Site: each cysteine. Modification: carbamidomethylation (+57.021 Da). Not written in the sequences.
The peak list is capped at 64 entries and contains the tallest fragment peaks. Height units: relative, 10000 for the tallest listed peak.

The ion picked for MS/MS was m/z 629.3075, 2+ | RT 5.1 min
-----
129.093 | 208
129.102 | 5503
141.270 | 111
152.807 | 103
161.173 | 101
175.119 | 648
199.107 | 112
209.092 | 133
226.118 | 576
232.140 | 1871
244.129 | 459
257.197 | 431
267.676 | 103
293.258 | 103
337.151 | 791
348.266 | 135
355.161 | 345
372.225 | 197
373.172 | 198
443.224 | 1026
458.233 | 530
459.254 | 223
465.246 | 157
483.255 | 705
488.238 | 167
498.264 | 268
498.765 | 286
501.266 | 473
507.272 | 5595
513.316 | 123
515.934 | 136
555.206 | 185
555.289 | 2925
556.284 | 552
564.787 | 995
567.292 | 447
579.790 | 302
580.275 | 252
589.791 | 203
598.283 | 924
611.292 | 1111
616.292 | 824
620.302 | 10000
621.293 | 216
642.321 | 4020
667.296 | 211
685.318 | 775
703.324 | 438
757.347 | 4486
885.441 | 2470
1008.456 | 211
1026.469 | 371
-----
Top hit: EDKKDSPPEGR (0.99)
Mods: none | Molecular formula: C51H84N16O21 | Calculated monoisotopic mass: 1256.5997 Da | Mass error: +0.6 ppm | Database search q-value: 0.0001 | Precursor neutral mass: 1256.600 Da | Stretches of unproven order: P8-E9
Peak labels: 175.119 [y1] | 232.140 [y2] | 244.129 [int(DK)] | 257.197 [int(KK)] | 355.161 [b3-H2O] | 372.225 [int(DKK)] | 373.172 [b3] | 443.224 [y8++] | 458.233 [y4] | 459.254 [int(KKDS)] | 483.255 [b4-H2O] | 498.264 [y9-H2O++] | 498.765 [y9-H2O++ 13C] | 501.266 [b4] | 507.272 [y9++] | 555.289 [y5] | 564.787 [y10++] | 598.283 [b5-H2O] | 616.292 [b5] | 620.302 [precursor-H2O++] | 642.321 [y6] | 685.318 [b6-H2O] | 703.324 [b6] | 757.347 [y7] | 885.441 [y8] | 1008.456 [b9-H2O] | 1026.469 [b9]

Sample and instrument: Sample from Marchantia polymorpha. Recorded for this sample: run type: fraction series; material: thallus with rhizoids; pooled conditions: Tak-1, Tak-2, Mpfer-1, Mpmri-1; extract: strong cation exchange fractionation; fraction: SCX fraction 7. enzyme=trypsin. Instrument: Q Exactive Plus, HCD.